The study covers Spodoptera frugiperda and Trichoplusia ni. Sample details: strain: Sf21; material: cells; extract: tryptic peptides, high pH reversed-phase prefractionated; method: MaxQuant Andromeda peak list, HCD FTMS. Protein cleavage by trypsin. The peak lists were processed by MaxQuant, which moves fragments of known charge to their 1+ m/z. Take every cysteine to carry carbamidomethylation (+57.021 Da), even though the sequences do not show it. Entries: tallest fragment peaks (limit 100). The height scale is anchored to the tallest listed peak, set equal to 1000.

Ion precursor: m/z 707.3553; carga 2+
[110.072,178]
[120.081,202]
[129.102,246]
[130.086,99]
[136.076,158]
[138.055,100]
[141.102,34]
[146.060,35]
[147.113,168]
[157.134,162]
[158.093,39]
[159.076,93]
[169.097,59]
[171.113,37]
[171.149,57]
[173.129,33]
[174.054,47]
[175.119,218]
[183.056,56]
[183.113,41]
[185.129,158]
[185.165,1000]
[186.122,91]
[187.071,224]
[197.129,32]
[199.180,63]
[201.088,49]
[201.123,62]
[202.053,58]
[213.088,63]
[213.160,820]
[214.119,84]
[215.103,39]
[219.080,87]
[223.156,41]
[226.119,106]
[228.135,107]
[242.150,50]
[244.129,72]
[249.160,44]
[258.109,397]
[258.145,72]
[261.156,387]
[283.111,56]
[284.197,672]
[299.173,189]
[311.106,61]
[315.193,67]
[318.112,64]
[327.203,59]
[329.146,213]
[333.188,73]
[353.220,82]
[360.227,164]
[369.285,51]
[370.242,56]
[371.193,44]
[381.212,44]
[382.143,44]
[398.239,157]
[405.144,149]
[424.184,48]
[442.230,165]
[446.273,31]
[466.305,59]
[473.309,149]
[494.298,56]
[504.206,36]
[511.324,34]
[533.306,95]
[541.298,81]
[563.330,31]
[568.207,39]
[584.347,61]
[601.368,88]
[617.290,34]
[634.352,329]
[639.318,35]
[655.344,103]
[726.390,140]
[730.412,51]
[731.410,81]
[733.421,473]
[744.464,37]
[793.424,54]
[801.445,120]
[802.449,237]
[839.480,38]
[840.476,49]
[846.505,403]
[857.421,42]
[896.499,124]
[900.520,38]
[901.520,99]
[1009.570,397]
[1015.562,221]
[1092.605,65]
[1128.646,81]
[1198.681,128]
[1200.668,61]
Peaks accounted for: 175.119 -> y_1+; 333.188 -> y_3+; 446.273 -> y_4+; 533.306 -> y_5+; 634.352 -> y_6+; 733.421 -> y_7+; 846.505 -> y_8+; 1009.570 -> y_9+; 187.071 -> b_2+; 258.109 -> b_3+; 405.144 -> b_4+; 568.207 -> b_5+; 158.093 -> y_1-NH3+; 1092.605 -> y_10-CH4SO+; 504.206 -> b_5-CH4SO+; 617.290 -> b_6-CH4SO+; 159.076 -> a_2+; 382.143 -> internal-AM[Oxidation]Y; 136.076 -> imm(Y)
Call: DAAM[Oxidation]YLVTSLASR, high, 99%
Precursor mass error: -0.6 ppm
Matched intensity: 26%
Cleavages seen: 10 of 12
Measured neutral mass: 1412.696 Da
Residues whose order the peaks leave open: D1-A2, A11-S12